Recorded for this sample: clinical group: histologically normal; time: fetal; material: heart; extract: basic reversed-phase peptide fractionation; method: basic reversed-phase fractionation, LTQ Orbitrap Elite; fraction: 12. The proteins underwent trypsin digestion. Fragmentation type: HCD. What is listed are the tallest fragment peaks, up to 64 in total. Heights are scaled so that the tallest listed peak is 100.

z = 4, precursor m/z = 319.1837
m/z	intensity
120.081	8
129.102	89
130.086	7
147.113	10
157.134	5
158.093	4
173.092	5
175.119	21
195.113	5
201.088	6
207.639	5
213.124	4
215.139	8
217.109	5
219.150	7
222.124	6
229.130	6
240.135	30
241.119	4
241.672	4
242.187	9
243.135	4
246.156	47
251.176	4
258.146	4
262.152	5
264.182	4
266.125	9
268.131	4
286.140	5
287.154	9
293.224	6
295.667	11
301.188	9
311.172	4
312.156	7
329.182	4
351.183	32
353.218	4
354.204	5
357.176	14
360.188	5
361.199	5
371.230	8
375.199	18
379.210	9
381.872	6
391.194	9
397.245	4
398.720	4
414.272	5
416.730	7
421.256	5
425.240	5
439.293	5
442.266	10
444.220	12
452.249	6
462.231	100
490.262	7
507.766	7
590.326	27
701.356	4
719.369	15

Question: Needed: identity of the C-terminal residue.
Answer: R (arginine).

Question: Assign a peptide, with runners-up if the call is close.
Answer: LKEALEKSEAR
ID confidence: 0.98
Alternative assignments: none found

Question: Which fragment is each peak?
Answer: y1-NH3 at 158.09, internal EA-CO at 173.09, y1 at 175.12, internal EA at 201.09, b4-NH3++ at 213.12, internal LE-CO at 215.14, y2-NH3 at 229.13, internal KE-H2O at 240.14, b2 at 242.19, internal LE at 243.14, y2 at 246.16, internal KE at 258.15, y5-NH3++ at 287.15, y5++ at 295.67, internal KEA-H2O at 311.17, internal KEA at 329.18, y6-H2O++ at 351.18, b3-H2O at 353.22, b3-NH3 at 354.20, y6++ at 360.19, b3 at 371.23, y3 at 375.20, a4 at 414.27, y7++ at 416.73, b4-NH3 at 425.24, b4 at 442.27, y4-H2O at 444.22, y8++ at 452.25, y4 at 462.23, y9-H2O++ at 507.77, y5 at 590.33, y6-H2O at 701.36, y6 at 719.37

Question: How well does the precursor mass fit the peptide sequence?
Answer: m/z (calc) = 319.1832; error = +1.5 ppm.